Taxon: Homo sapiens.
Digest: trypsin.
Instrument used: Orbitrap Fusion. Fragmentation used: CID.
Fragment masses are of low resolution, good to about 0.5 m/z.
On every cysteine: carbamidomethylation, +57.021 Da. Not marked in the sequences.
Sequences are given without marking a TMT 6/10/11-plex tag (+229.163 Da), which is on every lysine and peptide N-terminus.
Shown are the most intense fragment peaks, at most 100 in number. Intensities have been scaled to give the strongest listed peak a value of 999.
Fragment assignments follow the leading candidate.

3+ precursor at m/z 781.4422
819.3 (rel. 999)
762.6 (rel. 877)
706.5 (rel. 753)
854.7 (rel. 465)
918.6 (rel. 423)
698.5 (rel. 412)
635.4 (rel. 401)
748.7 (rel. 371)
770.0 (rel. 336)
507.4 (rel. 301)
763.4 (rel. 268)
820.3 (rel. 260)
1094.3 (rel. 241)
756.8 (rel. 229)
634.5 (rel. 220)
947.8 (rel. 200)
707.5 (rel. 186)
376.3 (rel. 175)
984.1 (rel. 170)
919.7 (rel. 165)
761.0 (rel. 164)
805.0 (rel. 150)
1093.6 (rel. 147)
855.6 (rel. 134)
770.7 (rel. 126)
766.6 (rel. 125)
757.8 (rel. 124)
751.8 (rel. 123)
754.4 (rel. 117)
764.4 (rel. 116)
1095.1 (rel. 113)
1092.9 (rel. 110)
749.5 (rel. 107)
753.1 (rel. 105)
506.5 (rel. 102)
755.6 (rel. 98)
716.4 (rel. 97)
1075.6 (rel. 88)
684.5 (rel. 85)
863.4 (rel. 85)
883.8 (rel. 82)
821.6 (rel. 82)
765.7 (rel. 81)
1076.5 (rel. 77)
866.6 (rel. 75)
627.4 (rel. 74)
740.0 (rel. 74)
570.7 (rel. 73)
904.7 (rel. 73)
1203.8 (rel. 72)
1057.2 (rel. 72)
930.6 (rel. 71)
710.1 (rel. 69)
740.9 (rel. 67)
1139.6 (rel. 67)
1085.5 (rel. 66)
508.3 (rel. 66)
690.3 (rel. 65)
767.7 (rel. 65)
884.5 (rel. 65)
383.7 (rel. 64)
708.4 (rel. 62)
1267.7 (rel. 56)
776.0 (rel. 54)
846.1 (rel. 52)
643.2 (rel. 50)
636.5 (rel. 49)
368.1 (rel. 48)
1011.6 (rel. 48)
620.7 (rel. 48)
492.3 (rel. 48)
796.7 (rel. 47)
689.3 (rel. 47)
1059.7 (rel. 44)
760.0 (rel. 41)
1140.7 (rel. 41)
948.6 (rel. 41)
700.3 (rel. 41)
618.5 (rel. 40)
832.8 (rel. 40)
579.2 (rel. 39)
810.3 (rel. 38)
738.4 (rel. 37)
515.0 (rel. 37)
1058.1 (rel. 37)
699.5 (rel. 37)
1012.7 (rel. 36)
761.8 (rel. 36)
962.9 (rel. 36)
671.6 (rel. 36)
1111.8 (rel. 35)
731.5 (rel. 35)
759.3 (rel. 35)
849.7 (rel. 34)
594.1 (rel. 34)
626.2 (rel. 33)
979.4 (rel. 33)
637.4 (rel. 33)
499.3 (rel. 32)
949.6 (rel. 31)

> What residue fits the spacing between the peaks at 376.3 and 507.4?
Between the peaks lies a gap of 131.1, matching methionine (M), for which the residue mass is 131.0.

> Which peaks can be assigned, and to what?
y1 (376.3); b2 (499.3); b6²⁺ (506.5); y2 (507.4); y2 M+1 (508.3); b3 (627.4); b8²⁺ (634.5); y3 (635.4); y3 M+1 (636.5); b9²⁺ (698.5); y4 (706.5); y4 M+1 (707.5); b10²⁺ (762.6); b11²⁺ (819.3); b12²⁺ (854.7); b5-NH3 (866.6); b13²⁺ (918.6); y6-NH3 (930.6); b14²⁺ (984.1); b6 (1011.6); b6 M+1 (1012.7); y7 (1075.6); y7 M+1 (1076.5); b7 (1139.6); b7 M+1 (1140.7); y8 (1203.8); b8 (1267.7)

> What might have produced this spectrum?
RLQQQQQQQQLAQMK
How sure: very high, 99%
Could also be: n/a